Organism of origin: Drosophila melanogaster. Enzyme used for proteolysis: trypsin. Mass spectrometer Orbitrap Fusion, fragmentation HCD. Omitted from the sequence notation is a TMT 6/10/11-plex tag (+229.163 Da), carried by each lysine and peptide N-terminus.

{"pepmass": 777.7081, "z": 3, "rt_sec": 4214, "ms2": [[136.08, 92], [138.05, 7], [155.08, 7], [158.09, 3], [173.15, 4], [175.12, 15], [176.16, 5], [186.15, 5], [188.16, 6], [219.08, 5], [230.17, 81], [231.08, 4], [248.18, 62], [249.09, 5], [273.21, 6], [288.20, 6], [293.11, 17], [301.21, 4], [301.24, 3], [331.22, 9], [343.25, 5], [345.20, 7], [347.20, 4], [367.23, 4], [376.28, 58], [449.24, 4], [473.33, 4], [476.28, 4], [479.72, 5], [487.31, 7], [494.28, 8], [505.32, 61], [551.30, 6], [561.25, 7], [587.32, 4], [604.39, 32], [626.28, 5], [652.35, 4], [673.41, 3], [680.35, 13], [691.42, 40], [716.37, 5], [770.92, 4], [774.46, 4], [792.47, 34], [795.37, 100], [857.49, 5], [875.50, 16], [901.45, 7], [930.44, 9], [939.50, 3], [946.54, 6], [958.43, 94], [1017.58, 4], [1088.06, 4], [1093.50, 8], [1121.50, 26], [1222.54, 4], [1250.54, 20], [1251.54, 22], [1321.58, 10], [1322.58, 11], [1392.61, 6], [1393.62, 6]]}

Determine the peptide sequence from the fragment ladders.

The 3+ precursor at m/z 777.7081 corresponds to a neutral mass of 2330.102 Da.

y ions read from the C-terminal end; the starting point is water plus a proton (19.018):
y1 376.28: +357.26 = K(+229.16)
y2 505.32: +129.04 = E
y3 604.39: +99.07 = V
y4 691.42: +87.03 = S
y5 792.47: +101.05 = T
y6 939.50: +147.03 = M(+15.99)
Delta (MH+ - last y): 1391.61 = a gap (residues unknown)

The b-ion series, read from the N-terminus, with a start of 1.007 (one proton):
b1 331.22: +330.21 = T with the terminal +229.16
b2 494.28: +163.06 = Y
b3 551.30: +57.02 = G
b4 680.35: +129.05 = E
b5 795.37: +115.02 = D
b6 958.43: +163.06 = Y
b7 1121.50: +163.07 = Y
b8 1250.54: +129.04 = E
b9 1321.58: +71.04 = A
b10 1392.61: +71.03 = A

The spectrum is assigned to TYGEDYYEAAM(+15.99)TSVEK, calculated mass 2330.103 Da.

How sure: confident
Annotation: 795.37 b5+, 958.43 b6+, 136.08 imm. Y, 230.17 cleaved tag, 505.32 y2+, 376.28 y1+, 691.42 y4+, 792.47 y5+, 604.39 y3+, 1121.50 b7+, 1251.54 b8+ isotope, 1250.54 b8+, 293.11 internal YE, 875.50 y6-CH4SO+, 680.35 b4+, 1322.58 b9+ isotope, 1321.58 b9+, 331.22 b1+, 930.44 a6+, 494.28 b2+, 1093.50 a7+, 487.31 y2-H2O+, 946.54 y7-CH4SO+, 1393.62 b10+ isotope, 551.30 b3+, 1392.61 b10+, 249.09 internal M(+15.99)T, 219.08 internal AM(+15.99), 1222.54 a8+, 774.46 y5-H2O+, 231.08 internal M(+15.99)T-H2O, 652.35 a4+, 1017.58 y8-CH4SO+, 939.50 y6+, 673.41 y4-H2O+